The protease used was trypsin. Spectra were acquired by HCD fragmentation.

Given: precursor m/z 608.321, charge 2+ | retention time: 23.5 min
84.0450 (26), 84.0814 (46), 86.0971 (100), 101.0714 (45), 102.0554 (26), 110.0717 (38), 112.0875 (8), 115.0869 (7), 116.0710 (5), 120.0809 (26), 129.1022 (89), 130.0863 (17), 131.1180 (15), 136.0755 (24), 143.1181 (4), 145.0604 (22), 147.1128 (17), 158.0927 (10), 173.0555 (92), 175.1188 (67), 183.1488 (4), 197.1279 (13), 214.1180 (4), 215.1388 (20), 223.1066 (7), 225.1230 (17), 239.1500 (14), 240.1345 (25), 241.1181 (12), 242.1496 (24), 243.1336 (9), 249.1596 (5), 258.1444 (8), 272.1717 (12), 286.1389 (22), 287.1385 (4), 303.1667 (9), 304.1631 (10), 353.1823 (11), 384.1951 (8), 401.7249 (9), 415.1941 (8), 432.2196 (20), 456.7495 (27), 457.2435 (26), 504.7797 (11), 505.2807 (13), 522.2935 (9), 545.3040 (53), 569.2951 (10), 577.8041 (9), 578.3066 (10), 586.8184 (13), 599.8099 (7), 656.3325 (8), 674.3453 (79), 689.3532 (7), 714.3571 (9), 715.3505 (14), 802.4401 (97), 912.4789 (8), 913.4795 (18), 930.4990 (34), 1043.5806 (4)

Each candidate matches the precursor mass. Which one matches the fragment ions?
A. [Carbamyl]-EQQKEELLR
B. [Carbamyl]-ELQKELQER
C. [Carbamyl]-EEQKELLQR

[Carbamyl]-ELQKELQER, labeled B. Matched b and y ions stand at 4 for A, 13 for B and 6 for C.

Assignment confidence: 0.99
Marked peaks: 84.0450 [imm(E-H2O)]; 84.0814 [imm(K-NH3)]; 86.0971 [imm(L/I)]; 101.0714 [imm(Q)]; 102.0554 [imm(E)]; 112.0875 [imm(R-NH3)]; 145.0604 [a1]; 158.0927 [y1-NH3]; 173.0555 [b1]; 175.1188 [y1]; 215.1388 [internal-EL-CO]; 225.1230 [internal-EL-H2O]; 242.1496 [internal-LQ]; 243.1336 [internal-EL]; 258.1444 [a2]; 286.1389 [b2]; 287.1385 [y2-NH3]; 304.1631 [y2]; 401.7249 [y6++]; 415.1941 [y3-NH3]; 432.2196 [y3]; 457.2435 [y7-NH3++]; 522.2935 [y8++]; 545.3040 [y4]; 599.8099 [prec-NH3++]; 656.3325 [y5-H2O]; 674.3453 [y5]; 802.4401 [y6]; 912.4789 [b7]; 913.4795 [y7-NH3]; 930.4990 [y7]; 1043.5806 [y8]